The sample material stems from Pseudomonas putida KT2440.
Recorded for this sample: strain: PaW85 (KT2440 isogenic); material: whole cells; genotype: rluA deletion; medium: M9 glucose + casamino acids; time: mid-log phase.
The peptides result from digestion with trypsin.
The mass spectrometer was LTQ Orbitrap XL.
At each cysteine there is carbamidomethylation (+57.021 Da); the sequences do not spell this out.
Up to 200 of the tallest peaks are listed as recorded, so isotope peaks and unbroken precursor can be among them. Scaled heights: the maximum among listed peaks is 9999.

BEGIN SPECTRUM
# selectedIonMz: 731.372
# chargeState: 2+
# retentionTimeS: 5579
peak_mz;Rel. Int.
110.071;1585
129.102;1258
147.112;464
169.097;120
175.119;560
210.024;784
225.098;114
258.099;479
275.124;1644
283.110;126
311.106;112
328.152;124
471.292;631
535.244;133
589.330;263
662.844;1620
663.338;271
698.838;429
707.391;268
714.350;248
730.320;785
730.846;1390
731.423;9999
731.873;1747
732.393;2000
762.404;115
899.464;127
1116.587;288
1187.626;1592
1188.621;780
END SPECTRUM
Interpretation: HHADLALDSDIVR
ID confidence: 90%
Runners-up: none
PTMs: none | Chemical formula: C62H100N20O21 | Calculated monoisotopic mass: 1460.7372 Da | Bonds covered: 5 of 12 | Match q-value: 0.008 | Species: Pseudomonas putida | Precursor neutral mass: 1460.729 Da | Stretches of unproven order: D4-D8, S9-V12
Fragment matches: 110.071 = H immonium | 175.119 = y1 | 275.124 = b2 | 328.152 = b3-18 | 589.330 = y5 | 662.844 = y12^2 | 1116.587 = y10 | 1187.626 = y11 | 1188.621 = y11 M+1